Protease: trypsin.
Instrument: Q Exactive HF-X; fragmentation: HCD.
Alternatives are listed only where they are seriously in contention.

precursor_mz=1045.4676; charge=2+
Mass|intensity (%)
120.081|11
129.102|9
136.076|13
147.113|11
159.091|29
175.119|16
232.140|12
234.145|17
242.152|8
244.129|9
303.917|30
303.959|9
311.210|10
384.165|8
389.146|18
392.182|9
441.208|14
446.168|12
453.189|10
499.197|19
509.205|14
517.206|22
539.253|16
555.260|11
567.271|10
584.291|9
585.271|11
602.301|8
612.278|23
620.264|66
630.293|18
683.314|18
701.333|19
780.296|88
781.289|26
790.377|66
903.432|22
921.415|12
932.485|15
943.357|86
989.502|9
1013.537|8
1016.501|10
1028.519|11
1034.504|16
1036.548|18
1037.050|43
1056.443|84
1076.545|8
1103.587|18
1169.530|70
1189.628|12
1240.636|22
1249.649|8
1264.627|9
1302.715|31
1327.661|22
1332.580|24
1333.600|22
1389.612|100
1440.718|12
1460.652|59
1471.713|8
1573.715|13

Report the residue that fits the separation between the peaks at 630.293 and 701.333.
That is a gap of 71.040, so it matches alanine (A) (residue mass 71.037).

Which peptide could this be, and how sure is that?
AGSWDLAGYLLYC(+57.02)PC(+57.02)MGR [0.99]

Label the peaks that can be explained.
y1 (175.12), y2 (232.14), y5 (620.26), y6 (780.30), y7 (943.36), y8 (1056.44), y9 (1169.53), y9 2+ (585.27), y10 (1332.58), y11 (1389.61), y12 (1460.65), y13 (1573.72), b5 (517.21), b6 (630.29), b7 (701.33), b9 (921.42), b10 (1034.50), b4-H2O (384.17), b5-H2O (499.20), b6-H2O (612.28), b7-H2O (683.31), b10-H2O (1016.50), int. LAG (242.15), int. SWD (389.15), int. GSWD (446.17), imm(Y) (136.08), imm(W) (159.09)

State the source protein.
GDP-fucose protein O-fucosyltransferase 1 (Pofut1, Q91ZW2), residues 31 to 48.

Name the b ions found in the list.
b5, b6, b7, b9 and b10.

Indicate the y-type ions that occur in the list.
y1, y2, y5, y6, y7, y8, y9, y10, y11, y12 and y13.